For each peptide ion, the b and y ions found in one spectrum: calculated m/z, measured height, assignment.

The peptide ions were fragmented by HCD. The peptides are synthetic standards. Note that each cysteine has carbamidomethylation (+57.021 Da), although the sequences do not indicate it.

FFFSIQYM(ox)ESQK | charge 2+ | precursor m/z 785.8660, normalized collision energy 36
147.113 10 y1
275.171 10 y2
295.144 100 b2
362.203 35 y3
442.213 9 b3
491.246 25 y4
529.245 5 b4
638.281 19 y5
801.345 28 y6
929.403 15 y7
1042.487 7 y8
1129.519 11 y9
1276.588 5 y10

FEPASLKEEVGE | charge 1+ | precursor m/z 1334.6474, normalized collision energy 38
148.060 8 y1
205.082 11 y2
277.118 100 b2
374.171 19 b3
445.208 13 b4
532.240 21 b5
645.324 12 b6
690.330 23 y6
902.462 23 b8
1031.504 11 b9
1058.536 4 y10

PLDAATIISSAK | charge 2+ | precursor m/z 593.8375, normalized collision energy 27
147.113 6 y1
211.144 47 b2
218.150 2 y2
305.182 4 y3
326.171 35 b3
392.214 13 y4
397.208 19 b4
468.245 13 b5
505.298 12 y5
545.311 2 y11 2+
569.293 5 b6
618.382 10 y6
682.377 4 b7
719.430 25 y7
790.467 26 y8
795.461 3 b8
861.504 22 y9
882.493 1 b9
976.531 100 y10
1040.562 1 b11
1089.615 27 y11

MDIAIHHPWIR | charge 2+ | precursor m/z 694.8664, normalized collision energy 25
175.119 53 y1
247.075 18 b2
360.159 36 b3
423.230 20 y6 2+
431.196 62 b4
479.772 16 y7 2+
515.291 15 y8 2+
544.280 17 b5
571.335 100 y4
571.833 49 y9 2+
629.346 12 y10 2+
681.339 40 b6
708.394 66 y5
818.398 36 b7
845.453 57 y6
958.537 18 y7
1029.574 11 y8

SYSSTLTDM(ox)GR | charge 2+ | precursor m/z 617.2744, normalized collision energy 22
175.119 1 y1
232.140 6 y2
251.103 74 b2
338.135 35 b3
354.671 1 y6 2+
379.176 9 y3
405.195 5 y7 2+
425.167 4 b4
448.711 2 y8 2+
492.227 31 y9 2+
494.203 29 y4
526.214 8 b5
573.758 7 y10 2+
595.250 98 y5
639.298 11 b6
708.334 57 y6
740.346 4 b7
809.382 34 y7
855.373 2 b8
896.414 40 y8
983.446 100 y9
1002.408 1 b9

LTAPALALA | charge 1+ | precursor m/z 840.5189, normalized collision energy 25
203.139 2 y2
215.139 1 b2
274.176 1 y3
286.176 2 b3
383.229 3 b4
387.260 3 y4
454.266 21 b5
458.297 1 y5
555.350 100 y6
567.350 42 b6
626.387 26 y7
638.387 72 b7
727.435 1 y8
751.471 38 b8